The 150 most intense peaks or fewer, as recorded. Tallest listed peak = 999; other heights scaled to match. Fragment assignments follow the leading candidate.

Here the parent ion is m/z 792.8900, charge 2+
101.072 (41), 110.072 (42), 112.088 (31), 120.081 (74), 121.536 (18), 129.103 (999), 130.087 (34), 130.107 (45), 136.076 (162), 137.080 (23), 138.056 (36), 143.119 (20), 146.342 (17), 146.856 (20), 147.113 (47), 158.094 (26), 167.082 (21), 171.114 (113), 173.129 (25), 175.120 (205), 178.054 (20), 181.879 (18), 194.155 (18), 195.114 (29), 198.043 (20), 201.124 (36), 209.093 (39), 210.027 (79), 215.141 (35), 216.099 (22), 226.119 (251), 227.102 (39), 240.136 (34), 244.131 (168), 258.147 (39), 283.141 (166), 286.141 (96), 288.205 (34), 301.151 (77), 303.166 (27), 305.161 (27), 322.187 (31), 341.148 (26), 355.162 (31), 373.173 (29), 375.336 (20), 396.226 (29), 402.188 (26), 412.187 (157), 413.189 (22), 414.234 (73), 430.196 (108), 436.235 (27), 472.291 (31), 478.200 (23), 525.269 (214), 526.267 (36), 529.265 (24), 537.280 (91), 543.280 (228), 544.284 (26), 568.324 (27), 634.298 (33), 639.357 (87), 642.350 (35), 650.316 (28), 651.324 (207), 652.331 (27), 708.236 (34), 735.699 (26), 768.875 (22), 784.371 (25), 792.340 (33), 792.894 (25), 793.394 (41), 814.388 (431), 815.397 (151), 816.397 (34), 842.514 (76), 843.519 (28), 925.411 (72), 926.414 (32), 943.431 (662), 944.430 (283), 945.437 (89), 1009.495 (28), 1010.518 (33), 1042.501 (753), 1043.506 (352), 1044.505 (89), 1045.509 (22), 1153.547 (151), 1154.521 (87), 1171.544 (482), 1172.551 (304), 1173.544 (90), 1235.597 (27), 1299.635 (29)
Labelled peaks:
- y1 +R, 175.120
- y2 +F, 322.187
- y3 +N, 436.235
- y4 +T, 537.280
- y5 +N, 651.324
- y6 +Y, 814.388
- y7 +E, 943.431
- y8 +V, 1042.501
- y9 +E, 1171.544
- y10 +K, 1299.635
- b2 +IG, 171.114
- b3 +D, 286.141
- b4 +K, 414.234
- b5 +E, 543.280
- b6 +V, 642.350
- y1-NH3, 158.094
- y2-NH3, 305.161
- y5-NH3, 634.298
- y9-NH3, 1154.521
- b4-H2O, 396.226
- b5-H2O, 525.269
- a2, 143.119
- a3, 258.147
- parent-NH3^2+, 784.371
- parent^2+, 792.894
- internal NT, 216.099
- internal DK, 244.131
- internal GDK, 301.151
- internal DKE-H2O, 355.162
- internal DKE, 373.173
- internal GDKE, 430.196
- R-NH3 immonium, 112.088
- F immonium, 120.081
- Y immonium, 136.076
- Y immonium M+1, 137.080
- b5-H2O M+1, 526.267
- b5 M+1, 544.284
- y5 M+1, 652.331
- parent^2+ M+1, 793.394
- y6 M+1, 815.397
- y6 M+2, 816.397
- y7 M+1, 944.430
- y7 M+2, 945.437
- y8 M+1, 1043.506
- y8 M+2, 1044.505
- y8 M+3, 1045.509
- y9 M+1, 1172.551
- y9 M+2, 1173.544
Proposed sequence: IGDKEVEYNTNFR (prob. 0.99)
Precursor error: +4.7 ppm | Explained intensity: 66% | Source protein: Dynein axonemal heavy chain 2 (DNAH2, Q9P225) | Residues: 3470-3482 | Species: Homo sapiens | Residues the ladder does not order: I1-G2

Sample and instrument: Source organism: Homo sapiens. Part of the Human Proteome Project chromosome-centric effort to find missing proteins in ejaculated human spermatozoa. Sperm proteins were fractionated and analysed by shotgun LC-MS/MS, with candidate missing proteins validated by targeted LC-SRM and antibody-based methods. Recorded for this sample: material: ejaculated spermatozoa. The enzyme used for digestion was trypsin. MS2 fragmentation method: HCD.